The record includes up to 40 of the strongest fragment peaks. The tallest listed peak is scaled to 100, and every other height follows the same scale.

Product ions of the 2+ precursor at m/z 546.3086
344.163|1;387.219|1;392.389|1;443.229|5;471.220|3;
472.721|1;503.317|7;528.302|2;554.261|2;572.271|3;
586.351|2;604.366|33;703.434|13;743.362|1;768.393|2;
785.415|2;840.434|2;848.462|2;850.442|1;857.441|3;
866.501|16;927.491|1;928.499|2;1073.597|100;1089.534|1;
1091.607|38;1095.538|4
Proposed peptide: QPYVTK(+86.04)AAK, probability 90%
Modifications: hydroxyisobutyrylation on K6; Monoisotopic mass: 1090.6023 Da; Precursor mass error: +0.4 ppm; Matched intensity: 49%; Bond coverage: 4 of 8; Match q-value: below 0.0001; Protein match: High mobility group protein B3 (Hmgb3, O54879); Location: 140-148; Observed mass: 1090.603 Da; Stretches of unproven order: Q1-P2, K6-K9
Identified fragments: 471.220 (b4-NH3), 503.317 (y4), 572.271 (b5-NH3), 586.351 (y5-H2O), 604.366 (y5), 703.434 (y6), 785.415 (b6-H2O), 857.441 (b7-NH3), 866.501 (y7), 927.491 (b8-H2O), 1091.607 (p)

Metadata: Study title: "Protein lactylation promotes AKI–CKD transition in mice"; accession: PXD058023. The biological source of the sample is Mus musculus. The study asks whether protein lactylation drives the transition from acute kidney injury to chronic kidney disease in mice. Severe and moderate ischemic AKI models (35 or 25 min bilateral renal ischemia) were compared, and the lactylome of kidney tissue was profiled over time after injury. Sample conditions: material: kidney. The proteins had been digested by trypsin. Source instrument: timsTOF Pro. Fragment peaks have been charge-reduced to 1+ wherever their charge could be determined.